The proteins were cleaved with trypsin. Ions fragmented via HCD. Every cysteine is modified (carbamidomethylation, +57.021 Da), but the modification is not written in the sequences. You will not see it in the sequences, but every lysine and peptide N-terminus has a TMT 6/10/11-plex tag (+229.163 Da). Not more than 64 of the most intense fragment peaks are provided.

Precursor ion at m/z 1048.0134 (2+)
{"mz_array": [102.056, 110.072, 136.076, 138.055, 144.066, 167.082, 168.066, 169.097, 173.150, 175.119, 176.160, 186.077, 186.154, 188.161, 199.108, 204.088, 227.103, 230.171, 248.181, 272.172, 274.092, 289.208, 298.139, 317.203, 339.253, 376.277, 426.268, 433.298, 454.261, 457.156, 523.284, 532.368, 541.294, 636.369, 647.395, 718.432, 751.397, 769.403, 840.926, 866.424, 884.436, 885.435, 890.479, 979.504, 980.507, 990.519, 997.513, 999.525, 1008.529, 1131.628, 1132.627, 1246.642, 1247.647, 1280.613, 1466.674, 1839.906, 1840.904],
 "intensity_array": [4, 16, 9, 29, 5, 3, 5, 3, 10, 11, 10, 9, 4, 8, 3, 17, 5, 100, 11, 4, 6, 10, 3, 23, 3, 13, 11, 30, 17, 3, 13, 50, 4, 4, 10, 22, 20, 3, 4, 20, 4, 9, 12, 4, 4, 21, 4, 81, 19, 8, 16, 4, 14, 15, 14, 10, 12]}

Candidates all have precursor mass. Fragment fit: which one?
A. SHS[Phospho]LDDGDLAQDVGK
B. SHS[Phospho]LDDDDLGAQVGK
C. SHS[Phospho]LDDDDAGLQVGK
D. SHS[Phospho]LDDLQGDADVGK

Choice D, SHS[Phospho]LDDLQGDADVGK. The counts of b and y ions that match are 8 for A, 7 for B, 7 for C and 10 for D.

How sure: 0.99
Peak identities:
mz,ion
230.171,tag ion
532.368,y3+
433.298,y2+
317.203,b1+
718.432,y5+
751.397,b5-H3PO4+
866.424,b6-H3PO4+
454.261,b2+
110.072,Imm-H
376.277,y1+
523.284,b3-H3PO4+
890.479,y7+
426.268,a2+
647.395,y4+
289.208,a1+
1131.628,y9+
840.926,y14-H3PO4++
636.369,b4-H3PO4+
1246.642,y10+
980.507,b7-H3PO4+ M+1
979.504,b7-H3PO4+